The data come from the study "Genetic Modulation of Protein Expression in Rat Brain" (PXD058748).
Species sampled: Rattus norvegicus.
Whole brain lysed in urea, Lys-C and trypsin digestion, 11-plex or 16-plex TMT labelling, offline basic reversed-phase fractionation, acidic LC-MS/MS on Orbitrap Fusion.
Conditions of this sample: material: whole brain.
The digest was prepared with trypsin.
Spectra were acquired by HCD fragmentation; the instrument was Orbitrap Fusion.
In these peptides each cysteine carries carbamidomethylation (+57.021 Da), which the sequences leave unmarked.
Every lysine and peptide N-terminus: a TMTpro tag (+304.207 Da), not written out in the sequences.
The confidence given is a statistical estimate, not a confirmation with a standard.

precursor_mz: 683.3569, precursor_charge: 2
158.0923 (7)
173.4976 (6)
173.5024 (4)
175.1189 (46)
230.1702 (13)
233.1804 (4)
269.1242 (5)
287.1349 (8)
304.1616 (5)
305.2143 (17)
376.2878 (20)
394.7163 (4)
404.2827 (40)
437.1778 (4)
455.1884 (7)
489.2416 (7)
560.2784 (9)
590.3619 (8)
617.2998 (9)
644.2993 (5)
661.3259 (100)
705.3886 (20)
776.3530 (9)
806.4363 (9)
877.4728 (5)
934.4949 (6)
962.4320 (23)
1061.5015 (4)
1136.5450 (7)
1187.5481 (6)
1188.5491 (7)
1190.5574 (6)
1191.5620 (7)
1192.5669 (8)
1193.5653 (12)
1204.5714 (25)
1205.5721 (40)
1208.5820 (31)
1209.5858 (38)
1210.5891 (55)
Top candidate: VWDTAGQER - firm, 99%
Modified residues: only the fixed ones | Precursor error: -1.2 ppm | Matched intensity: 53% | Backbone bonds with an ion: 8 of 8 | Measured neutral mass: 1364.699 Da
Annotation: 175.1189 is y1, 304.1616 is y2, 489.2416 is y4, 560.2784 is y5, 661.3259 is y6, 776.3530 is y7, 962.4320 is y8, 404.2827 is b1, 590.3619 is b2, 705.3886 is b3, 806.4363 is b4, 877.4728 is b5, 934.4949 is b6, 158.0923 is y1-NH3, 287.1349 is y2-NH3, 644.2993 is y6-NH3, 376.2878 is a1, 305.2143 is intact tag